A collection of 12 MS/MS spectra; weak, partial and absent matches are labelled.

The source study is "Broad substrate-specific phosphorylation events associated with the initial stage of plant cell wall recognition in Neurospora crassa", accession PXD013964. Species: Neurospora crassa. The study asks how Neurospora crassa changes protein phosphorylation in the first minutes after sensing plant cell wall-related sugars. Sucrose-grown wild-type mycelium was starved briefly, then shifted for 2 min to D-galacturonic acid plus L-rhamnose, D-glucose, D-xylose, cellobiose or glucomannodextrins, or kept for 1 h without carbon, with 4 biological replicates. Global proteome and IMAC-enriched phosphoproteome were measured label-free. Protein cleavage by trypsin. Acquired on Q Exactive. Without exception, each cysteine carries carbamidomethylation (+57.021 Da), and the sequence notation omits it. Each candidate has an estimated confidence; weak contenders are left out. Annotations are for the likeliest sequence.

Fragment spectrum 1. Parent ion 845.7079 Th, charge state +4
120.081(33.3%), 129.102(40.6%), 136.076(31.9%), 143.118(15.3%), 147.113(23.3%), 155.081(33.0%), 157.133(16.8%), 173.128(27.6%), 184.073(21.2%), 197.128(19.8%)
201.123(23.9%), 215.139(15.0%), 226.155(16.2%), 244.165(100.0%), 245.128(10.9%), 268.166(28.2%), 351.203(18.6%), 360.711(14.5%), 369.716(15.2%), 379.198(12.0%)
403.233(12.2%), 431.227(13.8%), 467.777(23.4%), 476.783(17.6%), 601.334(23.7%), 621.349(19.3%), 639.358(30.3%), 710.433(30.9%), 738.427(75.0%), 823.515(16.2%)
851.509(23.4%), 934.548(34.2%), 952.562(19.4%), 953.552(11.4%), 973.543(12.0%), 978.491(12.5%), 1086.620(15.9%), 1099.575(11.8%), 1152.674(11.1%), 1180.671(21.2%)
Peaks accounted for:
147.11 → y1 +K
244.17 → y2 +P
973.54 → y8
1086.62 → y9 +I
1099.58 → y18(2+)
639.36 → b7
738.43 → b8 +V
369.72 → b8(2+)
851.51 → b9 +I
952.56 → b10 +T
476.78 → b10(2+)
1180.67 → b12 +VE
129.10 → y1-H2O
226.16 → y2-H2O
621.35 → b7-H2O
360.71 → b8-H2O(2+)
934.55 → b10-H2O
467.78 → b10-H2O(2+)
710.43 → a8
823.52 → a9
1152.67 → a12
155.08 → int PG
173.13 → int TV-CO
197.13 → int IT-H2O
201.12 → int TV
215.14 → int IT
245.13 → int PF
268.17 → int PGI
431.23 → int PGIY
601.33 → int PFLKD
120.08 → immonium F
136.08 → immonium Y
Peptide call: GRLPAGSVITVEPGIYFCNFIIEPFLKDPK picked at isotope +2 - highly likely
PTMs: only the fixed ones | Calculated monoisotopic mass: 3376.7894 Da | Precursor neutral mass: 3378.802 Da (M+2 peak)

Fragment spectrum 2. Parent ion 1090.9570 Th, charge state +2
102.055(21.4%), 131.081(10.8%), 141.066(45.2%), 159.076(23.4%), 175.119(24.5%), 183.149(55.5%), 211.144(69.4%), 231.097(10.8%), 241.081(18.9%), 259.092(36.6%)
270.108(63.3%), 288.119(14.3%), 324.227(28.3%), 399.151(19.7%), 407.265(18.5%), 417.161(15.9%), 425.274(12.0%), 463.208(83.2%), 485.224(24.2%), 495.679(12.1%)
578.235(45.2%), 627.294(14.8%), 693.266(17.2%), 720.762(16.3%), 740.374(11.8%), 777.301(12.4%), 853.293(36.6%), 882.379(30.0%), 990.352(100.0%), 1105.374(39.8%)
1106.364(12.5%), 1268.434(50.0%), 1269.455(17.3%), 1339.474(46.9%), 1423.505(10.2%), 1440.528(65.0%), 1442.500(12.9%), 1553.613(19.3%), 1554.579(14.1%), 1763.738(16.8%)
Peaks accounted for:
175.12 → y1 +R
463.21 → y3 +CQ
578.24 → y4 +D
693.27 → y5 +D
853.29 → y6 +C
990.35 → y7 +H
1105.37 → y8 +D
1268.43 → y9 +Y
1339.47 → y10 +A
1440.53 → y11 +T
720.76 → y11(2+)
1553.61 → y12 +L
777.30 → y12(2+)
1763.74 → y14 +PL
882.38 → y14(2+)
159.08 → b2 +GT
288.12 → b3 +E
417.16 → b4 +E
627.29 → b6 +PL
740.37 → b7 +L
1423.51 → y11-NH3
141.07 → b2-H2O
270.11 → b3-H2O
399.15 → b4-H2O
131.08 → a2
183.15 → int PL-CO
211.14 → int PL
231.10 → int TE
241.08 → int EE-H2O
259.09 → int EE
324.23 → int PLL
425.27 → int PLLT
102.06 → immonium E
Peptide call: GTEEPLLTAYDHCDDCQR picked at isotope +1 - almost certain
PTMs: only the fixed ones | Calculated monoisotopic mass: 2178.8946 Da | Precursor neutral mass: 2179.899 Da (M+1 peak)

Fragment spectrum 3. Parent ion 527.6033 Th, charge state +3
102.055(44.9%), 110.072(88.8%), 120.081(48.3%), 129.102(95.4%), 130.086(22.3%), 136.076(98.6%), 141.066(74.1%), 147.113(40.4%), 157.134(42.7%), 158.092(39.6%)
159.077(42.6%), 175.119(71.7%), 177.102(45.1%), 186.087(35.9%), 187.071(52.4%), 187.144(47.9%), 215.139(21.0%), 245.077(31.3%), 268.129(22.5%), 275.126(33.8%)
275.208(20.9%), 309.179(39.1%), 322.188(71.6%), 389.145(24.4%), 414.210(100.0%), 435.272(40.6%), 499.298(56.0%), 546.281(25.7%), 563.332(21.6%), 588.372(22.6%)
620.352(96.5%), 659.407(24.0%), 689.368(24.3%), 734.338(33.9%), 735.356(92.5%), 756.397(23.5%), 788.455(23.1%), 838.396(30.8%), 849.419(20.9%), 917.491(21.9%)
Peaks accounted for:
175.12 → y1 +R
435.27 → y3 +IF
563.33 → y4 +Q
620.35 → y5 +G
849.42 → y7 +NN(deam)
322.19 → b3 +ALH
546.28 → b5 +HS
158.09 → y1-NH3
157.13 → a2
110.07 → immonium H
120.08 → immonium F
Peptide call: ALHHSVSNN(deam)GQIFR - highly likely; alternatively ALHHSVSN(deam)NGQIFR - less likely
The fragments leave the site open.
PTMs: deamidation on N9 | Calculated monoisotopic mass: 1579.7855 Da | Precursor neutral mass: 1579.788 Da

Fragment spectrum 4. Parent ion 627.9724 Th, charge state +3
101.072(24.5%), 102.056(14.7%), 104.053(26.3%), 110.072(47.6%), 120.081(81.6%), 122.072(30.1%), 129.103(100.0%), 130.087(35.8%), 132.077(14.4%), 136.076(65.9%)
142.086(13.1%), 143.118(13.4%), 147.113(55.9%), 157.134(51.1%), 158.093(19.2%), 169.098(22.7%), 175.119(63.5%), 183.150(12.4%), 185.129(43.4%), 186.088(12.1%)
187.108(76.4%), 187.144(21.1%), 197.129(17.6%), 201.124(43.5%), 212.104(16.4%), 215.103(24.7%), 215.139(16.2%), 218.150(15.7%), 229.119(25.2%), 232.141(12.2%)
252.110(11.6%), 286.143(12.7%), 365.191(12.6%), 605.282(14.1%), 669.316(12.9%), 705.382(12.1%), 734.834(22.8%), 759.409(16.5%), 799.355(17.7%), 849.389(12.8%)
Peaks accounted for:
175.12 → y1 +R
605.28 → y10(2+)
669.32 → y11(2+) +Q
734.83 → y12(2+) +M
799.36 → y13(2+) +E
185.13 → b2 +AL
158.09 → y1-NH3
157.13 → a2
101.07 → immonium Q
102.06 → immonium E
104.05 → immonium M
136.08 → immonium Y
Peptide call: ALVEMQGVYCGNRPMR picked at isotope +1 - highly likely
PTMs: only the fixed ones | Calculated monoisotopic mass: 1879.8855 Da | Precursor neutral mass: 1880.895 Da (M+1 peak)

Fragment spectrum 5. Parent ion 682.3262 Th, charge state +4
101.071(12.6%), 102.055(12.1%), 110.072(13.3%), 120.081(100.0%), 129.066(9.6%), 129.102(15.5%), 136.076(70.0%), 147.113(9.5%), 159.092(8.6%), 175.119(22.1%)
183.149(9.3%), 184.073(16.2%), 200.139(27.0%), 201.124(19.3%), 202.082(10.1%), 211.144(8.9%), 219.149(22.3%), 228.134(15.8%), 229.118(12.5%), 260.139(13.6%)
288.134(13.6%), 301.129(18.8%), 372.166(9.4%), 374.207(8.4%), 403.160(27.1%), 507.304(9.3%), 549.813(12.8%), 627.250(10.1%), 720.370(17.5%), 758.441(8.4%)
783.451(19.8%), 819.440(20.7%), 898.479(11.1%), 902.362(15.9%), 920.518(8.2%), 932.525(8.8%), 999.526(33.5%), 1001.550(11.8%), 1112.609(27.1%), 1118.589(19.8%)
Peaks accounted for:
175.12 → y1 +R
507.30 → y4 +FGK
783.45 → y6 +YL
898.48 → y7 +D
999.53 → y8 +T
1112.61 → y9 +I
301.13 → b2 +YH
372.17 → b3 +A
902.36 → b8
627.25 → b6-H2O
184.07 → int SN-H2O
200.14 → int NI-CO
202.08 → int SN
228.13 → int NI
101.07 → immonium Q
102.06 → immonium E
110.07 → immonium H
120.08 → immonium F
136.08 → immonium Y
Peptide call: YHAEGSEQFYSSNIITDYLFGKR picked at isotope +1 - more likely than not; alternatively YHAEGSEQFYSSN(deam)IITDYLFGKR - less likely
Deamidation and a 13C precursor both add about 1 Da.
Precursor neutral mass: 2725.276 Da (M+1 peak)

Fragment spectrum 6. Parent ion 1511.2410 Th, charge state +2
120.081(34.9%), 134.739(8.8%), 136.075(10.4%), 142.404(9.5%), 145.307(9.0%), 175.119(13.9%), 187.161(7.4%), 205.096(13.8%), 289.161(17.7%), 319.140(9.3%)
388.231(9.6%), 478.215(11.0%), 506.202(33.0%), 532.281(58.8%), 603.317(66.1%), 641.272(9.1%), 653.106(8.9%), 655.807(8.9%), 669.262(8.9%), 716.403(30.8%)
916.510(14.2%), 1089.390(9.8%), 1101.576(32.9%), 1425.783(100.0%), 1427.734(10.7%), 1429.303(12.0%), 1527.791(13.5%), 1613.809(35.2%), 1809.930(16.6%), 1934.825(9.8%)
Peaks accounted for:
175.12 → y1 +R
289.16 → y2 +N
388.23 → y3 +V
532.28 → y5 +GS
603.32 → y6 +A
716.40 → y7 +L
916.51 → y9 +SL
1425.78 → y15
205.10 → b2 +GF
506.20 → b5-NH3
669.26 → b6-NH3
319.14 → int GFN
120.08 → immonium F
136.08 → immonium Y
Peptide call: GFGFNYSTYSSPVSTPGGLGQSLLAGSVNR picked at isotope +1 - more likely than not; alternatively GFGFN(deam)YSTYSSPVSTPGGLGQSLLAGSVNR - less likely
Deamidation and a 13C precursor both add about 1 Da.
Precursor neutral mass: 3020.467 Da (M+1 peak)

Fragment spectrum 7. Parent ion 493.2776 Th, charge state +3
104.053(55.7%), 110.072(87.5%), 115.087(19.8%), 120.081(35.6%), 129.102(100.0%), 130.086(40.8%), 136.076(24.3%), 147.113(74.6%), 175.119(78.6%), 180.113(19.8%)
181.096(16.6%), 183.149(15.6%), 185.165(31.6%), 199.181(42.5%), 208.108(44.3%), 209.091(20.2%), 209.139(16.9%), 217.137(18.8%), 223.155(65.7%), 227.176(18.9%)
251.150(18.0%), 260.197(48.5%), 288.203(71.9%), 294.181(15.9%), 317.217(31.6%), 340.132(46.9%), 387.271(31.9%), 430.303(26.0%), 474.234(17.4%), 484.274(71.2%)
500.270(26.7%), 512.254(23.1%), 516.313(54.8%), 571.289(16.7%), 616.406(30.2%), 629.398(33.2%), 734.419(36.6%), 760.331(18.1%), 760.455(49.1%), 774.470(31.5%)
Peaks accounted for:
147.11 → y1 +K
260.20 → y2 +I
317.22 → y3 +G
430.30 → y4 +I
616.41 → y6 +SV
774.47 → y8 +SA
474.23 → b4
571.29 → b5 +P
129.10 → y1-H2O
130.09 → y1-NH3
104.05 → immonium M
Peptide call: VKMDPMSASVIGIK picked at isotope +2 - highly likely
PTMs: none | Calculated monoisotopic mass: 1474.7888 Da | Precursor neutral mass: 1476.811 Da (M+2 peak)

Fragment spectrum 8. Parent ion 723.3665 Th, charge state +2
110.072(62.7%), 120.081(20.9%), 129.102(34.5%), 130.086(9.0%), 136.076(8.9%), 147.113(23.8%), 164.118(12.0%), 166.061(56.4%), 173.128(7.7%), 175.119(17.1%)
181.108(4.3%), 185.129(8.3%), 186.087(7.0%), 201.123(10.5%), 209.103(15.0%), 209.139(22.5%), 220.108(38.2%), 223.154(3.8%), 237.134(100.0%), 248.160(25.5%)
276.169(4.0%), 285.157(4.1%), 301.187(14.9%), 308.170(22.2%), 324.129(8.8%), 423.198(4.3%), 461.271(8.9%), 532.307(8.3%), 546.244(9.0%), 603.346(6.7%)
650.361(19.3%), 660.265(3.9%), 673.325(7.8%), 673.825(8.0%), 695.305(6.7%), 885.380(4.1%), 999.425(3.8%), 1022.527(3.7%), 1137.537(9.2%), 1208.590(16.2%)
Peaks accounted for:
147.11 → y1 +K
248.16 → y2 +T
461.27 → y4 +NV
532.31 → y5 +A
603.35 → y6 +A
1022.53 → y10
1208.59 → y12 +AD
673.33 → y13(2+) +H
237.13 → b2 +VH
308.17 → b3 +A
423.20 → b4 +D
695.31 → b7 +ASN
129.10 → y1-H2O
130.09 → y1-NH3
209.14 → a2
173.13 → int VT-CO
181.11 → int HA-CO
186.09 → int AN
201.12 → int VT
209.10 → int HA
285.16 → int ANV
324.13 → int HAD
110.07 → immonium H
120.08 → immonium F
673.83 → y13(2+) iso1
Peptide call: VHADASNFAANVTK picked at isotope +1 - almost certain
PTMs: none | Calculated monoisotopic mass: 1443.7106 Da | Precursor neutral mass: 1444.718 Da (M+1 peak)

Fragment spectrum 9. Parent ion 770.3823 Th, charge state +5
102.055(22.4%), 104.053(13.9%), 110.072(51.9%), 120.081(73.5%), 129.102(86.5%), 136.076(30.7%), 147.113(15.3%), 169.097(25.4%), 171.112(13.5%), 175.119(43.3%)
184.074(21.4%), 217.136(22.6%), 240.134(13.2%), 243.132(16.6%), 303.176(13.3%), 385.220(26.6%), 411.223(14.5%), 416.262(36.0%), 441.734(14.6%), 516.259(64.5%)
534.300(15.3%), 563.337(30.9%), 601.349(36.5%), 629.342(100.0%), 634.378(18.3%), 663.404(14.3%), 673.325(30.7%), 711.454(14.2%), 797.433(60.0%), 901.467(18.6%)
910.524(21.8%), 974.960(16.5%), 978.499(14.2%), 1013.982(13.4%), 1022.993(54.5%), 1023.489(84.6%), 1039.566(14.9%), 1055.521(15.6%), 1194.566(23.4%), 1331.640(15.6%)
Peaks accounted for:
175.12 → y1 +R
303.18 → y2 +Q
416.26 → y3 +L
563.34 → y4 +F
634.38 → y5 +A
978.50 → y8 +ETN
1194.57 → y10 +TD
1331.64 → y11 +H
1022.99 → y17(2+)
385.22 → b3 +RVE
516.26 → b4 +M
629.34 → b5 +I
797.43 → b7 +PA
910.52 → b8 +L
1039.57 → b9 +E
901.47 → b16(2+)
1013.98 → y17-H2O(2+)
120.08 → b2-NH3(2+)
601.35 → a5
169.10 → int PA
243.13 → int LE
411.22 → int PALE
102.06 → immonium E
104.05 → immonium M
110.07 → immonium H
136.08 → immonium Y
1023.49 → y17(2+) iso1
Peptide call: RVEMIPALEEATGEKFPPYDQLHTDETNAFLQR picked at isotope +2 - more likely than not; alternatively RVEMIPALEEATGEKFPPYDQ(deam)LHTDETNAFLQR picked at isotope +1 - less likely
Deamidation and a 13C precursor both add about 1 Da.
Precursor neutral mass: 3846.875 Da (M+2 peak)

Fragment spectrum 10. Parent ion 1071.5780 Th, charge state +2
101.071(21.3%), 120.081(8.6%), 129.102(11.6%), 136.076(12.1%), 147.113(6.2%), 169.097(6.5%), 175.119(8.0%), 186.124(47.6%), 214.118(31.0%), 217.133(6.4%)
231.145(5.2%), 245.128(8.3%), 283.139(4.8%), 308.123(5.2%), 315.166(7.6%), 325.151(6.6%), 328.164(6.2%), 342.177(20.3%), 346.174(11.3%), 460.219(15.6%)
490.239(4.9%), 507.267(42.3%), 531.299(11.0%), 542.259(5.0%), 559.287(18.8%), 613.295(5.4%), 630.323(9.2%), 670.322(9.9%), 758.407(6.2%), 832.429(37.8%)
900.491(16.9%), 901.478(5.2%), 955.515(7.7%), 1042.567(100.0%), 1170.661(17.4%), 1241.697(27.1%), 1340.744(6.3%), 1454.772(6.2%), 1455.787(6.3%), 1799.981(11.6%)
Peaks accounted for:
175.12 → y1 +R
507.27 → y4 +QFG
832.43 → y7 +PID
1042.57 → y9 +PI
1170.66 → y10 +K
1241.70 → y11 +A
1799.98 → y16
900.49 → y16(2+)
214.12 → b2 +NV
342.18 → b3 +Q
955.52 → b17(2+)
490.24 → y4-NH3
325.15 → b3-NH3
670.32 → b6-NH3
186.12 → a2
217.13 → int PF-CO
245.13 → int PF
315.17 → int TNV
328.16 → int PFT-H2O
346.17 → int PFT
460.22 → int PFTN
559.29 → int PFTNV
630.32 → int PFTNVA
101.07 → immonium Q
120.08 → immonium F
Peptide call: NVQPFTNVAKPIPIDQFGR picked at isotope +1 - almost certain
PTMs: none | Calculated monoisotopic mass: 2140.1429 Da | Precursor neutral mass: 2141.141 Da (M+1 peak)

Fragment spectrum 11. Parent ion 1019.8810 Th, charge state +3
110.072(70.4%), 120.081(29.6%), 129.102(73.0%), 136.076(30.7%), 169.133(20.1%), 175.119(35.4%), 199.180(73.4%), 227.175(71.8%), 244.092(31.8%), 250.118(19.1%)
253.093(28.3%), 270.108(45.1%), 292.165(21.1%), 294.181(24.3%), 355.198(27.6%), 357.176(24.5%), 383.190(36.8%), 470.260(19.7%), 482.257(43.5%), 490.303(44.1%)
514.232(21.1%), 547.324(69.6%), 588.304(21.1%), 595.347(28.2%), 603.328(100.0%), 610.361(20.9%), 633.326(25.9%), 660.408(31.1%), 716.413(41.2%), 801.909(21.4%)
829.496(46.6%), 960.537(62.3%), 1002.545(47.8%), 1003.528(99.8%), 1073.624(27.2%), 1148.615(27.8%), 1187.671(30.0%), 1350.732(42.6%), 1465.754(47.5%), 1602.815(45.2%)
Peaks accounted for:
175.12 → y1 +R
603.33 → y5
716.41 → y6 +L
829.50 → y7 +L
960.54 → y8 +M
1073.62 → y9 +L
1187.67 → y10 +N
1350.73 → y11 +Y
1465.75 → y12 +D
1602.82 → y13 +H
801.91 → y13(2+)
1148.62 → y20(2+)
227.18 → b2 +IL
470.26 → b4 +EN
633.33 → b5 +Y
199.18 → a2
244.09 → int EN
253.09 → int HD
270.11 → int PGD
292.17 → int YK
357.18 → int LEN
383.19 → int PGDI
595.35 → int PGDIVI
110.07 → immonium H
136.08 → immonium Y
Peptide call: ILENYKPGDIVIVHDYNLMLLPSMLR picked at isotope +1 - almost certain
PTMs: none | Calculated monoisotopic mass: 3055.6239 Da | Precursor neutral mass: 3056.621 Da (M+1 peak)

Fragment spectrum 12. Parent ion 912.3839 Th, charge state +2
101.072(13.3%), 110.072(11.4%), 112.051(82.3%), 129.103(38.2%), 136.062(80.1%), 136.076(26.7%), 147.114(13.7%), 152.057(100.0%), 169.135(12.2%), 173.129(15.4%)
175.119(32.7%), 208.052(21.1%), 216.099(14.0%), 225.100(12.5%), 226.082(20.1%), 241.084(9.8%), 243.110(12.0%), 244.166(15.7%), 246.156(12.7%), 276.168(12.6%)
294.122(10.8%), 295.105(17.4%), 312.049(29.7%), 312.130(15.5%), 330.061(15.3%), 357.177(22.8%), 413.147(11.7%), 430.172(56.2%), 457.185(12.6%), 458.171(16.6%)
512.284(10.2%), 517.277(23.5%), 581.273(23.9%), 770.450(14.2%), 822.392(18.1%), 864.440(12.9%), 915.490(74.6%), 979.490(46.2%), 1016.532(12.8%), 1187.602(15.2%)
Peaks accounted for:
175.12 → y1 +R
246.16 → y2 +A
581.27 → y5 +SM(ox)T
979.49 → y9
243.11 → b2 +QN
517.28 → y5-CH4SO
915.49 → y9-CH4SO
225.10 → b2-H2O
226.08 → b2-NH3
312.13 → b3-H2O
101.07 → a1
136.08 → immonium Y
Peptide call: QNSYGNT(ph)PSTISM(ox)TAR - more likely than not; alternatively QNS(ph)YGNTPSTISM(ox)TAR - less likely; alternatively QNSY(ph)GNTPSTISM(ox)TAR - less likely
The fragments leave the site open.
Precursor neutral mass: 1822.753 Da